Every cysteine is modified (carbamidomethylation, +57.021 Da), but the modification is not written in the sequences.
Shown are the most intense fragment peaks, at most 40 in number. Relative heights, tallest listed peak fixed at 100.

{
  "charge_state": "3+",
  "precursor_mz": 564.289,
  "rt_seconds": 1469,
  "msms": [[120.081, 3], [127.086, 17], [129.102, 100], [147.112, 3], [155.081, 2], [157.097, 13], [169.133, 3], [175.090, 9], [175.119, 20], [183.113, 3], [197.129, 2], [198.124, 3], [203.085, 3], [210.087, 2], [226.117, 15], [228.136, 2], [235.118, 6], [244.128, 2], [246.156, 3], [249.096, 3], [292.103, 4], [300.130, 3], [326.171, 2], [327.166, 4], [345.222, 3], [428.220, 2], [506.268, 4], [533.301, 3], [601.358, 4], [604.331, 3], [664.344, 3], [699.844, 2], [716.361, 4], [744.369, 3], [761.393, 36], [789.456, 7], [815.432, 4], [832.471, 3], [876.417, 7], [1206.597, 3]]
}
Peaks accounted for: {"175.12": "y1 +R", "506.27": "y4 +PFS", "664.34": "y6 +TG", "761.39": "y7 +P", "876.42": "y8 +D", "1206.60": "y11 +TTK", "716.36": "y13++ +PQ", "815.43": "b7", "744.37": "y7-NH3", "327.17": "int PQT", "120.08": "Imm-F"}
Sequence: MKPQTTKDPTGPFSR 0.99
Mods: none; Molecular formula: C73H119N21O23S; Monoisotopic mass: 1689.8508 Da; Explained intensity: 28%; Backbone bonds with an ion: 7 of 14; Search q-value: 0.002; Protein's organism: Dreissena polymorpha

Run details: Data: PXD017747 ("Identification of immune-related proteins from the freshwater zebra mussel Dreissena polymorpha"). The origin of the sample is Dreissena polymorpha. Digest: trypsin. Instrument = Q Exactive HF.